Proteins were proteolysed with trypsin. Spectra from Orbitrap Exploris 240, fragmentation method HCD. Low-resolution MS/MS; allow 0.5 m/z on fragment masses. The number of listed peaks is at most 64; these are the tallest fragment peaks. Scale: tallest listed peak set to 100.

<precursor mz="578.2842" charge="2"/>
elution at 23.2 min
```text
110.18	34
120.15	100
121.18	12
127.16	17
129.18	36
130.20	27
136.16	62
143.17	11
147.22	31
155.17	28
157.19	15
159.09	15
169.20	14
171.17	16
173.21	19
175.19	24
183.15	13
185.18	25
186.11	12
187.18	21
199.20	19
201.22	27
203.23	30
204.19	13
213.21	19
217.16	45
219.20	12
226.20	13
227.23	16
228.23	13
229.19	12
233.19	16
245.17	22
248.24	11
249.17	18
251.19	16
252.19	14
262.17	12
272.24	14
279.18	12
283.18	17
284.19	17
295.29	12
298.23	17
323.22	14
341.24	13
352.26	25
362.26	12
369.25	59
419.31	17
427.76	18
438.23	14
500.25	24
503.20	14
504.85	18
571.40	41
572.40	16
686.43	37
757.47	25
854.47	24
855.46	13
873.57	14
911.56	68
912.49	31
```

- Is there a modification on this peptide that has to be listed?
  Negative.

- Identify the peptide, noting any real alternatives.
  FPGPADAMPPR (0.99)

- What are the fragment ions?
  - y1-H2O, 157.19
- y1, 175.19
- a2, 217.16
- b2-H2O, 227.23
- b2, 245.17
- y2, 272.24
- b3-H2O, 284.19
- y3-NH3, 352.26
- y3, 369.25
- y8^2+, 427.76
- y4, 500.25
- y10^2+, 504.85
- y5, 571.40
- y5 iso1, 572.40
- y6, 686.43
- y7, 757.47
- y8, 854.47
- y8 iso1, 855.46
- y9, 911.56
- y9 iso1, 912.49

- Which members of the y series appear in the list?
  y1, y2, y3, y4, y5, y6, y7, y8, y9 and y10.

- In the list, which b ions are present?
  b2.